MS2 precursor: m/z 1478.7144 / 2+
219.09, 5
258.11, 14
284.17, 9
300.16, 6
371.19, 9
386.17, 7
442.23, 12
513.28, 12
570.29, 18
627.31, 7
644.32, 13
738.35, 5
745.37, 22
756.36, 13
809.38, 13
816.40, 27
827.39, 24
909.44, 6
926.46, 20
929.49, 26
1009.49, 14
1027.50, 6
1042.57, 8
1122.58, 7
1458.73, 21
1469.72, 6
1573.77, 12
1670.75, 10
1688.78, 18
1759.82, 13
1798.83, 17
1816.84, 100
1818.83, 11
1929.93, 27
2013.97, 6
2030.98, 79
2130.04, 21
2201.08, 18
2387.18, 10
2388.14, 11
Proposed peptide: AGELAQGEAVTIGADDGTEEILATMTQHK (prob. 99%)
Modifications: none
Formula: C123H202N34O48S
Monoisotopic mass: 2955.4131 Da
Explained intensity: 92%
Bond coverage: 21 of 28
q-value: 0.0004
Taxon: Streptomyces rimosus
Observed mass: 2955.414 Da
Matched peaks:
258.11,b3
284.17,y2
300.16,internal-GEL
371.19,b4
386.17,internal-AQGE
442.23,b5
513.28,y4
570.29,b6
627.31,b7
644.32,y5
738.35,b8-H2O
745.37,y6
756.36,b8
809.38,b9-H2O
816.40,y7
827.39,b9
909.44,b10-NH3
926.46,b10
929.49,y8
1009.49,b11-H2O
1027.50,b11
1042.57,y9
1122.58,b12-H2O
1458.73,y13
1469.72,prec-H2O 2+
1573.77,y14
1688.78,y15
1759.82,y16
1798.83,y17-H2O
1816.84,y17
1929.93,y18
2030.98,y19
2130.04,y20
2201.08,y21

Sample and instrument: Derived from Streptomyces rimosus subsp. rimosus. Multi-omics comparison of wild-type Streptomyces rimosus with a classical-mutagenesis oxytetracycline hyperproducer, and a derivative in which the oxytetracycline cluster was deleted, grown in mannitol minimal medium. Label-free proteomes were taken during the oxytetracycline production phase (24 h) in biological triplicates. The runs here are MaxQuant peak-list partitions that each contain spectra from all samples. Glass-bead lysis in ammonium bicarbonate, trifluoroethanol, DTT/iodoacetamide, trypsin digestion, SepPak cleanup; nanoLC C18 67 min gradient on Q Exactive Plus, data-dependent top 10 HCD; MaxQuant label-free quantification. Sample details: material: cells. Enzymatic digestion was performed using trypsin. Fragment peaks have been charge-reduced to 1+ wherever their charge could be determined.